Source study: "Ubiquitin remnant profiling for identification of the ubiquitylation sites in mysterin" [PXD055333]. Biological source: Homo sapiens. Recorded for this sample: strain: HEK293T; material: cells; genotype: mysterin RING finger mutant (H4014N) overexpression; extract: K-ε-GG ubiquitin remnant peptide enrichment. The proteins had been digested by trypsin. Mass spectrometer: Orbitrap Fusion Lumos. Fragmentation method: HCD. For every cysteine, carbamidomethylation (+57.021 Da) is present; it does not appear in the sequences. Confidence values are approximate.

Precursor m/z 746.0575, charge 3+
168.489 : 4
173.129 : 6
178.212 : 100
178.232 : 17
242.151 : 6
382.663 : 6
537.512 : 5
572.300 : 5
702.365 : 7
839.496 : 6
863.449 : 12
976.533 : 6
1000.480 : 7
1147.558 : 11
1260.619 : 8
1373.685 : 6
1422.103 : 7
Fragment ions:
1000.480  y7
1147.558  y8
1260.619  y9
1373.685  y10
863.449  b7
976.533  b8
Likeliest peptide: YKETDLLILFK(gg)DDYFAK
Confidence: strong, 85%
PTMs: a diglycine remnant of ubiquitin on K11
Chemical formula: C106H158N22O31
Calculated monoisotopic mass: 2235.1463 Da
From protein: Lupus La protein (SSB, P05455)